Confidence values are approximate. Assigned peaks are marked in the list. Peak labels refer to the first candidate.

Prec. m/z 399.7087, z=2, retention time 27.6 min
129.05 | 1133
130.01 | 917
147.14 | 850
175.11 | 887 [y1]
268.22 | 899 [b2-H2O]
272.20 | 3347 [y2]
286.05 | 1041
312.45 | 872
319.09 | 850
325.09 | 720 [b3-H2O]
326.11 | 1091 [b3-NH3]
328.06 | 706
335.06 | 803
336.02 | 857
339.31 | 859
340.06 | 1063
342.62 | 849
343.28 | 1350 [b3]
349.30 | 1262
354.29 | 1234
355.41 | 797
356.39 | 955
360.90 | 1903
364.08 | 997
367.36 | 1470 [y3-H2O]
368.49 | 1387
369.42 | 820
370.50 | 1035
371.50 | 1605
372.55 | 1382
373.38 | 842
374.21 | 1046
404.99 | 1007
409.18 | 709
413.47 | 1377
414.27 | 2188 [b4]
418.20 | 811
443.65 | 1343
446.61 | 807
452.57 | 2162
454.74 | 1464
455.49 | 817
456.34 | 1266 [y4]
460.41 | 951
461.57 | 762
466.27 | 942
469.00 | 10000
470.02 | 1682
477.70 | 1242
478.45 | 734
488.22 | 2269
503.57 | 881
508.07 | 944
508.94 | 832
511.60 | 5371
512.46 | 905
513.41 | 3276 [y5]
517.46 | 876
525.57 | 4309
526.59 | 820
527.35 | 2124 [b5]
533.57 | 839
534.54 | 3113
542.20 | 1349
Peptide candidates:
1. [Formyl]-EQGAIPR - more likely than not, 80%

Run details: Source species: Rattus norvegicus. The study characterises AMPA receptor complexes containing the auxiliary subunit GSG1L in rat brain. GSG1L-containing complexes were affinity purified from solubilized brain membranes of wild-type rats with three anti-GSG1L antibodies, with GSG1L knockout brain as negative control, and co-purified proteins were quantified by LC-MS/MS. The sample: material: brain membranes; extract: affinity purified protein complexes, in-gel tryptic digest. Digestion protease: trypsin. Instrument | LTQ Orbitrap Elite. Fragment m/z values are accurate only to about 0.5.